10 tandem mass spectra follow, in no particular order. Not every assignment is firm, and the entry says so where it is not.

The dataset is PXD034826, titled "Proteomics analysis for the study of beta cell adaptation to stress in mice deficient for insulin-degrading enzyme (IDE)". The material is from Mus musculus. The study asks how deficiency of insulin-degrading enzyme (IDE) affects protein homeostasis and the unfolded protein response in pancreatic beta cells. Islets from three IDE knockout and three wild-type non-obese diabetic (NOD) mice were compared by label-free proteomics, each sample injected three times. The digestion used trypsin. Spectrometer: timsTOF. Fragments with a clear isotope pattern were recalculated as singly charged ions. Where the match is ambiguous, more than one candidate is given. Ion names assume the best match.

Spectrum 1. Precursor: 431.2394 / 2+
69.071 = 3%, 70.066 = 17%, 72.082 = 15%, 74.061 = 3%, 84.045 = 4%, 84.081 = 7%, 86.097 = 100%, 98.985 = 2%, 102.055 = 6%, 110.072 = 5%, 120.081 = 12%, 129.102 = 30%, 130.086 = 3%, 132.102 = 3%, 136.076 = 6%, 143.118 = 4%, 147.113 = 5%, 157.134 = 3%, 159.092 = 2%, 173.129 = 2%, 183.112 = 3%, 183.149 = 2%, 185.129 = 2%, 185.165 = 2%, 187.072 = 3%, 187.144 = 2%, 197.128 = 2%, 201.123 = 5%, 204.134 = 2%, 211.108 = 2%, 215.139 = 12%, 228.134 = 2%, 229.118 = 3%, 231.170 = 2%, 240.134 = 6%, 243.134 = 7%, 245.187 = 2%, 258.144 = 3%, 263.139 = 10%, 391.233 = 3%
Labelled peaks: none
Putative peptide: no peptide assigned
Precursor neutral mass: 860.464 Da

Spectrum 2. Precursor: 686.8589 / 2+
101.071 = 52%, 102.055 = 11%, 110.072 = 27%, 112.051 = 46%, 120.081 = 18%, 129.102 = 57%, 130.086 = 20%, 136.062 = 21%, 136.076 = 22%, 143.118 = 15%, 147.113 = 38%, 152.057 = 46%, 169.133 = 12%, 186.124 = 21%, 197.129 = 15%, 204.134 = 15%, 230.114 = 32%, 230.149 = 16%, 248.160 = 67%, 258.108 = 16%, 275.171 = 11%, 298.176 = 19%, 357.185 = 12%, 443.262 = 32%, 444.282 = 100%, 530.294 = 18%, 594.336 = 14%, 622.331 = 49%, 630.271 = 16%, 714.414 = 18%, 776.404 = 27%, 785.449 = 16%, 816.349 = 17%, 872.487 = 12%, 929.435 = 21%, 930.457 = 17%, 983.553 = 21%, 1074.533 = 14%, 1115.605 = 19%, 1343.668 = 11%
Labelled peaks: 101.071 (a1+) | 102.055 (E immonium) | 129.102 (y1-H2O+) | 130.086 (y1-NH3+) | 147.113 (y1+) | 169.133 (int(PV-CO)) | 197.129 (int(PV)) | 230.114 (a2+) | 230.149 (y2-H2O+) | 248.160 (y2+) | 258.108 (b2+) | 298.176 (int(PVT)) | 444.282 (y4+) | 630.271 (b5+) | 816.349 (b6+) | 872.487 (y7+) | 929.435 (b7+) | 983.553 (y8-NH3+) | 1115.605 (y9+)
Putative peptide: (cam)-AEDKEWIPVTK
ID confidence: possible, 55%
Competing matches: AE(cam)DKEWIPVTK, unlikely, 15%
These differ only in where the modification sits.
Precursor neutral mass: 1371.703 Da

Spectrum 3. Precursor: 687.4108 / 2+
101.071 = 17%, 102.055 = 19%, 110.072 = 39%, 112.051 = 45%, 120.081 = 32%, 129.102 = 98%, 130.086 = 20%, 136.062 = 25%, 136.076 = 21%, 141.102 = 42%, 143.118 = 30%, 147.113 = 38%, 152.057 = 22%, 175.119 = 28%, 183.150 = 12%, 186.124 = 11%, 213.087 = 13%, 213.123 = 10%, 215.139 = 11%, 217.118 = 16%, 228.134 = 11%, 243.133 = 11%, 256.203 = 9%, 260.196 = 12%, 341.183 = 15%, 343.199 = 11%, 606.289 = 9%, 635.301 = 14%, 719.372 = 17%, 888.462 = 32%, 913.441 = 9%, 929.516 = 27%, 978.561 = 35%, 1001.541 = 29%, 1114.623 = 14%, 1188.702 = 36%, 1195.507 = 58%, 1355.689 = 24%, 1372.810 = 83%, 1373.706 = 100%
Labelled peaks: 102.055 (E immonium) | 110.072 (H immonium) | 129.102 (y1-H2O+) | 130.086 (y1-NH3+) | 147.113 (y1+) | 186.124 (b1+) | 260.196 (y2+) | 606.289 (int(PEEHL)) | 719.372 (int(PEEHLI)) | 888.462 (b7+) | 978.561 (y8+) | 1001.541 (b8+) | 1114.623 (b9+) | 1188.702 (y10+)
Putative peptide: (cam)-KPIPEEHLILK
ID confidence: possible, 45%
Competing matches: K(cam)PIPEEHLILK, possible, 40%
These differ only in where the modification sits.
Protein match: Protein transport protein Sec31A (Sec31a, Q3UPL0)
Protein's organism: Mus musculus
Precursor neutral mass: 1372.807 Da

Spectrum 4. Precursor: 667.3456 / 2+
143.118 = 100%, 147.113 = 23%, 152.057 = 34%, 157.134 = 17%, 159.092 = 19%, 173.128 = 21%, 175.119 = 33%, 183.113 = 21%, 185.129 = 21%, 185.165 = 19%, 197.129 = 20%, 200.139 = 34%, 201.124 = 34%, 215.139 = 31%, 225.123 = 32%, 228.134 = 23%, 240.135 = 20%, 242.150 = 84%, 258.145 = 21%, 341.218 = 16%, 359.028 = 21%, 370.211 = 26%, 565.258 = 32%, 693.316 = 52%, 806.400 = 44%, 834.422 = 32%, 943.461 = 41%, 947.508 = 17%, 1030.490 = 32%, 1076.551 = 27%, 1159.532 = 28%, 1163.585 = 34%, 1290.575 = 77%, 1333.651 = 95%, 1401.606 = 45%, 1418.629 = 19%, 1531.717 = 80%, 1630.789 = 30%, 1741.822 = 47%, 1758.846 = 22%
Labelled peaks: 143.118 (a1+) | 147.113 (y1+) | 240.135 (b2-H2O+) | 258.145 (b2+) | 834.422 (y8+) | 947.508 (y9+) | 1076.551 (y10+) | 1163.585 (y11+)
Putative peptide: (cam)-LSEIDVSTEGVK
ID confidence: unlikely, 35%
Precursor neutral mass: 1332.677 Da

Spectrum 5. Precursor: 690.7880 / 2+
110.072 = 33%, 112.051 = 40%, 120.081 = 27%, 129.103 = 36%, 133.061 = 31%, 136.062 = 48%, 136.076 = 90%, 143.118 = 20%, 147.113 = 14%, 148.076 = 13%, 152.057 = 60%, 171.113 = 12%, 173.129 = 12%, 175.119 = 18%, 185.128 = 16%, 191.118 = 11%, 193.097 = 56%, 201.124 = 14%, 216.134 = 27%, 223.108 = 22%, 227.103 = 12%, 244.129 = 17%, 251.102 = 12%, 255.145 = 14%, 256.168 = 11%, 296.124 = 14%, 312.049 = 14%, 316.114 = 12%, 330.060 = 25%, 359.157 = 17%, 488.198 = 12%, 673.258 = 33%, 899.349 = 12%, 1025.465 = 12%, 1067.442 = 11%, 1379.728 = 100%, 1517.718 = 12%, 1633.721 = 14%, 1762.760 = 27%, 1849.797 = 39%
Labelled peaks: 110.072 (H immonium) | 120.081 (F immonium) | 133.061 (y1+) | 136.076 (Y immonium) | 296.124 (y2+) | 673.258 (b6+) | 899.349 (b8+) | 1067.442 (b10-H2O+)
Putative peptide: FSHDADPEVSYN
ID confidence: probable, 85%
Modified residues: none
Matched intensity: 25%
Protein match: 26S proteasome non-ATPase regulatory subunit 2 (Psmd2, Q8VDM4)
Protein's organism: Mus musculus
Precursor neutral mass: 1379.561 Da

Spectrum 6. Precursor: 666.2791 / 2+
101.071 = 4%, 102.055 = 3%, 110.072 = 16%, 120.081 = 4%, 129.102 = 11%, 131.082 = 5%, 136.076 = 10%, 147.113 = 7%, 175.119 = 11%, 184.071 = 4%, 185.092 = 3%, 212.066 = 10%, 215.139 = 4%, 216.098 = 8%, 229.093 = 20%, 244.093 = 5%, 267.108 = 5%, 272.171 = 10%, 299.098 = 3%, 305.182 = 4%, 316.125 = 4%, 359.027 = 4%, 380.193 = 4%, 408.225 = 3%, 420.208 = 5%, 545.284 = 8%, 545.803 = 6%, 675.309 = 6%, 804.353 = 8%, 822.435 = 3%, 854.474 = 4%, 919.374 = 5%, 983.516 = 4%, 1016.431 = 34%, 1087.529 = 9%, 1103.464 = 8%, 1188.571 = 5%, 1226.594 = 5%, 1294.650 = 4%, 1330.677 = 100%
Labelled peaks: 102.055 (E immonium) | 136.076 (Y immonium) | 175.119 (y1+) | 212.066 (b2-NH3+) | 229.093 (b2+) | 299.098 (b3-NH3+) | 316.125 (b3+) | 675.309 (y5+) | 804.353 (y6+) | 919.374 (y7+) | 1016.431 (y8+) | 1103.464 (y9+)
Putative peptide: NNSPDESSYYR
ID confidence: confident, 99%
Modified residues: none
Matched intensity: 32%
Precursor neutral mass: 1330.544 Da

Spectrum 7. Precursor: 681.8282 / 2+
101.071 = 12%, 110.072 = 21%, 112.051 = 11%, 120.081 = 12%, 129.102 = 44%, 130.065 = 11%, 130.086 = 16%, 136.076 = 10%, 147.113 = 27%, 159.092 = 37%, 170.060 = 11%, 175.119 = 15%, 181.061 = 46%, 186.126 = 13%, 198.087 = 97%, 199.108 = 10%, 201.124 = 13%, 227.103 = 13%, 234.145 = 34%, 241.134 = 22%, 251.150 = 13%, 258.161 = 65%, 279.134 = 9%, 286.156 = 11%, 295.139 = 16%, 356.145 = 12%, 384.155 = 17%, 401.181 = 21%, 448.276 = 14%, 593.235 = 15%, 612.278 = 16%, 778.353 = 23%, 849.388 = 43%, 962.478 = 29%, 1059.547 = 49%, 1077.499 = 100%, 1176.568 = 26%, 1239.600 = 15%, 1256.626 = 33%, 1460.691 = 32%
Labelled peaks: 159.092 (W immonium) | 175.119 (y1+) | 258.161 (a2+) | 286.156 (b2+) | 401.181 (b3+) | 593.235 (y4+) | 778.353 (y5+) | 849.388 (y6+) | 962.478 (y7+) | 1077.499 (y8+) | 1176.568 (y9+)
Putative peptide: WVDIAK(cam)EC(cam)ER
ID confidence: likely, 70%
Precursor neutral mass: 1361.642 Da

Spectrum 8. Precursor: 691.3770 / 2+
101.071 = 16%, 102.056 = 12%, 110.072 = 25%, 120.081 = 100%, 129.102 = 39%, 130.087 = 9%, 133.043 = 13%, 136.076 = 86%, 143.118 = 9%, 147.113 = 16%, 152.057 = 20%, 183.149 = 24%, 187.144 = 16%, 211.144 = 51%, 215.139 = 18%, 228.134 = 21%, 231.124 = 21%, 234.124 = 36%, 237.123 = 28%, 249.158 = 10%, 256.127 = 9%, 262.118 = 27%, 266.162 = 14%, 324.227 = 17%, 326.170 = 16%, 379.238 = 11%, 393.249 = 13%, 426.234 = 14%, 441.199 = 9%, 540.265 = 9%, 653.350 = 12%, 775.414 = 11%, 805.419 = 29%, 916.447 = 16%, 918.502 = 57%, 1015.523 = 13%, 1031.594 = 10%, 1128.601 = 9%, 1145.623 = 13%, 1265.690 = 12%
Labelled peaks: 102.056 (E immonium) | 110.072 (H immonium) | 120.081 (F immonium) | 237.123 (y2+) | 266.162 (b2+) | 326.170 (int(PEV)) | 441.199 (int(PEVD)) | 540.265 (int(PEVDV)) | 653.350 (int(PEVDVL)) | 805.419 (b7+) | 918.502 (b8+) | 1031.594 (b9+) | 1128.601 (b10-NH3+) | 1145.623 (b10+)
Putative peptide: KHPEVDVLINFA
ID confidence: probable, 90%
Modified residues: none
Matched intensity: 38%
Protein match: ATP-citrate synthase (Acly, Q91V92)
Protein's organism: Mus musculus
Precursor neutral mass: 1380.739 Da

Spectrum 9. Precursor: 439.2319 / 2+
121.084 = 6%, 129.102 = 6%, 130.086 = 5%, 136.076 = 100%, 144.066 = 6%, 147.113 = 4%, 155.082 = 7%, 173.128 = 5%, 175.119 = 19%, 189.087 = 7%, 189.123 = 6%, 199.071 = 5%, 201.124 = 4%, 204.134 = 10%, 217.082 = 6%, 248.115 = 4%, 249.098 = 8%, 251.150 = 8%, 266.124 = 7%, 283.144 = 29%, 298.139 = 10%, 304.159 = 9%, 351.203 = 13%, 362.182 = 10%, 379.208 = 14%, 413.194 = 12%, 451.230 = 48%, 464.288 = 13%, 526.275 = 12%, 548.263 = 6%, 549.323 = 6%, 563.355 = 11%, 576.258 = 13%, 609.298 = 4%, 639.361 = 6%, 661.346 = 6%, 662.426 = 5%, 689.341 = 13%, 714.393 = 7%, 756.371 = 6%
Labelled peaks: none
Putative peptide: none found
Precursor neutral mass: 876.449 Da

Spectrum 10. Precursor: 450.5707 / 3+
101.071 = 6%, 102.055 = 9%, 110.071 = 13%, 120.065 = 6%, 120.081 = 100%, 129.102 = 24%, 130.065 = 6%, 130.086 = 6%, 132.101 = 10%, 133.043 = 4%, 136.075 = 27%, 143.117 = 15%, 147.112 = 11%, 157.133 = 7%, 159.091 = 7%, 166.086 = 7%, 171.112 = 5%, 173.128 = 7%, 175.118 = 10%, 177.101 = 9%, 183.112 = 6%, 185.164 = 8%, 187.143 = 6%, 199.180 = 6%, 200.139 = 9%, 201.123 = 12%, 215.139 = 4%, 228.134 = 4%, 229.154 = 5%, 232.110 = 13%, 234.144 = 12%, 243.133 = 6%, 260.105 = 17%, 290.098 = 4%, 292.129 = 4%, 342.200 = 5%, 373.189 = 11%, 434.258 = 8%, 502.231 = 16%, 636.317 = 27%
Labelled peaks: 102.055 (E immonium) | 129.102 (y1-H2O+) | 130.086 (y1-NH3+) | 133.043 (a1+) | 147.112 (y1+) | 232.110 (a2+) | 234.144 (y2+) | 260.105 (b2+) | 290.098 (int(SDS)) | 342.200 (int(VLE)) | 373.189 (b3+) | 434.258 (y4+) | 502.231 (b4+) | 636.317 (y6+)
Putative peptide: C(cam)VLEVISDSLSK
ID confidence: confident, 99%
Modified residues: carbamidomethylation on C1
Matched intensity: 35%
Protein match: Chromogranin-A (Chga, P26339)
Protein's organism: Mus musculus
Precursor neutral mass: 1348.690 Da